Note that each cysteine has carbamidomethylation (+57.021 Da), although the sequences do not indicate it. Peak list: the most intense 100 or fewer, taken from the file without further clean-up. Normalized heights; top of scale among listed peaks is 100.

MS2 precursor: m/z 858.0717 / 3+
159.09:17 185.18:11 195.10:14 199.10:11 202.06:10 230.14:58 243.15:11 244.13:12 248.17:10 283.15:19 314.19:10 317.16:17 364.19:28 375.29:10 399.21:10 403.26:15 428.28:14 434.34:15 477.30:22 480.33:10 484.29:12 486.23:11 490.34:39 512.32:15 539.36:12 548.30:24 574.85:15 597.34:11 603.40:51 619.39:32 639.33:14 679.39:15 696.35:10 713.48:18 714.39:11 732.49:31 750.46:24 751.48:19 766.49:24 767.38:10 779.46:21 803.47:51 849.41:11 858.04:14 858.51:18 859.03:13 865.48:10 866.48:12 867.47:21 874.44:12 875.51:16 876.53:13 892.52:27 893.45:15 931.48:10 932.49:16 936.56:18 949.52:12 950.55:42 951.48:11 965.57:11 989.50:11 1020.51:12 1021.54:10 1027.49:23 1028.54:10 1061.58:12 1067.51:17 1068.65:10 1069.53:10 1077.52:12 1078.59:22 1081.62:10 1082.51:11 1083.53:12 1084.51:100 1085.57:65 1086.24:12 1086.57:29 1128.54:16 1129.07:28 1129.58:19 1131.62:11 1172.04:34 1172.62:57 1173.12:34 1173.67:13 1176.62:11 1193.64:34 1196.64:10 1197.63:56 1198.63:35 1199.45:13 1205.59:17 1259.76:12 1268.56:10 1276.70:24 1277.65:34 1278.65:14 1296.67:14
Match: TQSPLLAHINDDAEMWANMWTK, high, 99%
Elemental formula: C113H170N30O35S2 | Monoisotopic mass: 2571.1886 Da | Precursor error: +1.8 ppm | Share of listed intensity explained: 15% | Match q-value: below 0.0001 | From protein: Lysine 2,3-aminomutase related protein (Nmar_1772, A9A3W8) | Protein's organism: Nitrosopumilus maritimus | Measured neutral mass: 2571.193 Da | Order not shown by the fragments: T1-Q2, P4-A7, H8-A13, N18-M19, T21-K22
Fragment assignments: 159.09: Imm-W, 202.06: a2, 230.14: b2, 248.17: y2, 317.16: b3, 434.34: y3, 548.30: y4-NH3, 679.39: y5, 750.46: y6, 931.48: y15++, 936.56: y7, 1067.51: y8, 1068.65: y8 iso1, 1128.54: y19++, 1172.04: y20++, 1196.64: y9

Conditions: Taxon: Nitrosopumilus maritimus SCM1. Experimental condition: strain: SCM1; material: whole cells; medium: trace metal clean medium with 1 mM ammonia. The proteins underwent trypsin digestion. The mass spectrometer was Orbitrap Fusion. The fragment scans are low resolution (about ±0.5 m/z).